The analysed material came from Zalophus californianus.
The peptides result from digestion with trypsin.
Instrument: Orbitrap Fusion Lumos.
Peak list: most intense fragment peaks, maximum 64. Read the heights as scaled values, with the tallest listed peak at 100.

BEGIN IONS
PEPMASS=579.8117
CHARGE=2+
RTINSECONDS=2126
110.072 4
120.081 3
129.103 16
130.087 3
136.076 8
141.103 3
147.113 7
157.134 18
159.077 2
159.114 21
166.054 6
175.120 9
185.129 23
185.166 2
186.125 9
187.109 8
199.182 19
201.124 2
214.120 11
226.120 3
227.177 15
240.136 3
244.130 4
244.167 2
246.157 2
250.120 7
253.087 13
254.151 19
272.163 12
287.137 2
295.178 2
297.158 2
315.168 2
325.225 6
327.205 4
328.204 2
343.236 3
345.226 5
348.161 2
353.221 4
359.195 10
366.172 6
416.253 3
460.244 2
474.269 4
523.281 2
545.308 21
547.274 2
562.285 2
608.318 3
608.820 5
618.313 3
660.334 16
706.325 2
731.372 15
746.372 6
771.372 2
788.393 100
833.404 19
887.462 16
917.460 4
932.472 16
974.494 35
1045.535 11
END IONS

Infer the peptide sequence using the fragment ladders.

Precursor: m/z 579.8117; charge: 2+; neutral mass: 1157.609 Da.

Start at 19.018 (water plus a proton) and follow the y series from the C-terminus:
y1 175.120: +156.102 = R
y2 246.157: +71.037 = A
y3 345.226: +99.069 = V
y4 474.269: +129.043 = E
y5 545.308: +71.039 = A
y6 660.334: +115.026 = D
y7 731.372: +71.038 = A
y8 788.393: +57.021 = G
y9 887.462: +99.069 = V
y10 974.494: +87.032 = S
y11 1045.535: +71.041 = A
Between the last y ion and the whole peptide (MH+): 113.08 = L/I

b ladder as read from the N-terminus, with a proton (1.007) as the base:
b2 185.129: +184.122 = a gap that fits A + L/I (order open)
b3 272.163: +87.034 = S

The assignment is LASVGADAEVAR, and calculation gives its mass as 1157.604 Da. Caveat: nothing in these steps tells L from I.

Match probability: 99%
Fragment annotation: 157.134 [a(2)] | 159.077 [internal AS] | 159.114 [internal SV-CO] | 175.120 [y(1)] | 185.129 [b(2)] | 187.109 [internal SV] | 226.120 [internal SVG-H2O] | 244.130 [internal SVG] | 244.167 [a(3)] | 246.157 [y(2)] | 254.151 [b(3)-H2O] | 272.163 [b(3)] | 315.168 [internal ASVG] | 345.226 [y(3)] | 353.221 [b(4)-H2O] | 474.269 [y(4)] | 545.308 [y(5)] | 660.334 [y(6)] | 731.372 [y(7)] | 771.372 [y(8)-NH3] | 788.393 [y(8)] | 887.462 [y(9)] | 974.494 [y(10)] | 1045.535 [y(11)]